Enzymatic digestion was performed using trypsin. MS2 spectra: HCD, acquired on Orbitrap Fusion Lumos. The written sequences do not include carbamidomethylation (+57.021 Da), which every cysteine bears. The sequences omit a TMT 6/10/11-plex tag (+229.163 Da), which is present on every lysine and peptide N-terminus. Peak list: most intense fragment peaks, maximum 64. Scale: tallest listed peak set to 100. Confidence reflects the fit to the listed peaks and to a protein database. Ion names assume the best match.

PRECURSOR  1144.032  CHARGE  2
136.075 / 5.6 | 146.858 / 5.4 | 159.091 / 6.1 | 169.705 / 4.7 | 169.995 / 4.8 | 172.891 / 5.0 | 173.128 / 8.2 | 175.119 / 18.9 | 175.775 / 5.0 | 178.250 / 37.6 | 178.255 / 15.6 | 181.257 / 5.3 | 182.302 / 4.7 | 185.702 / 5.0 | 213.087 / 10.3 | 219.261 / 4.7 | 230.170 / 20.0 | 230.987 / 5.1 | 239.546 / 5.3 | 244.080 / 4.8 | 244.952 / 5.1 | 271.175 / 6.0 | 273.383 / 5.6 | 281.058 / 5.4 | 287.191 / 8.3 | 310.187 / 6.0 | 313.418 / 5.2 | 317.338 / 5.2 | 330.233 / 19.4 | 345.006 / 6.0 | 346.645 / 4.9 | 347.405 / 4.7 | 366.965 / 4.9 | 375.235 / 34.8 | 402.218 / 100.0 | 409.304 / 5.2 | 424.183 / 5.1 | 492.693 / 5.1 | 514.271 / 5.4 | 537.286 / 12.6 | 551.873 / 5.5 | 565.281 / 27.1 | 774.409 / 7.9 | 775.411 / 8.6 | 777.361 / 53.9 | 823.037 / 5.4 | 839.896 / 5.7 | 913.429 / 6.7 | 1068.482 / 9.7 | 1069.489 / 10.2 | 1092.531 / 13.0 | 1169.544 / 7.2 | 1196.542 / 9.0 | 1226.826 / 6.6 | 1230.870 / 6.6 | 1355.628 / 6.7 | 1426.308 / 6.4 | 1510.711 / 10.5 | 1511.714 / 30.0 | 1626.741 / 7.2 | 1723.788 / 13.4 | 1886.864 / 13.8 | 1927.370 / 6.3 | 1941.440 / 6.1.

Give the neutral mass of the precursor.
M = (m/z − 1.00728) × 2 = 2286.049 Da.

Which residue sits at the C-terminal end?
Arginine, written R.

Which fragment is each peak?
175.119 [y(1) +R] | 375.235 [y(3) +SI] | 774.409 [y(7)] | 1510.711 [y(12)] | 287.191 [b(1) +G] | 402.218 [b(2) +D] | 565.281 [b(3) +Y] | 777.361 [b(5) +PD] | 1068.482 [b(7) +YQ] | 1196.542 [b(8) +Q] | 271.175 [y(2)-NH3] | 537.286 [a(3)] | 213.087 [internal-PD] | 136.075 [immonium Y] | 159.091 [immonium W] | 230.170 [intact tag] | 1069.489 [b(7) M+1]

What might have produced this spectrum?
GDYPDYQQWMGLNDSIR
Confidence: 0.99
Alternatives: none in contention